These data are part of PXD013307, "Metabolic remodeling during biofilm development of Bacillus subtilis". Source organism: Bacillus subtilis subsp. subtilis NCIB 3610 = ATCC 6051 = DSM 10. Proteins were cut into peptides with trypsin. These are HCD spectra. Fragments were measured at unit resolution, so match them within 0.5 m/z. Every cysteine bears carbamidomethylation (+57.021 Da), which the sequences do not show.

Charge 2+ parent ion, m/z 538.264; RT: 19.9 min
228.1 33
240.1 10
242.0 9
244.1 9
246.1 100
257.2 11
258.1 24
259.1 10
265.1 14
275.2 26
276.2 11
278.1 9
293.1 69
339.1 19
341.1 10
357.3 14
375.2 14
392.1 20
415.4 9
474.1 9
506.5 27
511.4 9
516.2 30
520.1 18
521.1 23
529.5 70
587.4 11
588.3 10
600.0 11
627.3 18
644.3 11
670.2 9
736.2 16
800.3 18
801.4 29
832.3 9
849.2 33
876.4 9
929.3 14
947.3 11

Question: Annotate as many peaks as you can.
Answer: y2+ +QK (275.2) | y5+ +GAI (516.2) | y6+ +Q (644.3) | y8+ +GM (832.3) | y9+ +D (947.3) | y9++ (474.1) | b2+ +QD (244.1) | b9+ (929.3) | y2-H2O+ (257.2) | y6-NH3+ (627.3) | b6-NH3+ (600.0) | b7-H2O+ (670.2) | parent-H2O++ (529.5)

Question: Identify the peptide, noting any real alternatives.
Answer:
- QDGMQGAIQK: 0.99

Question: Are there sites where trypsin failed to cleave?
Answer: Zero missed sites.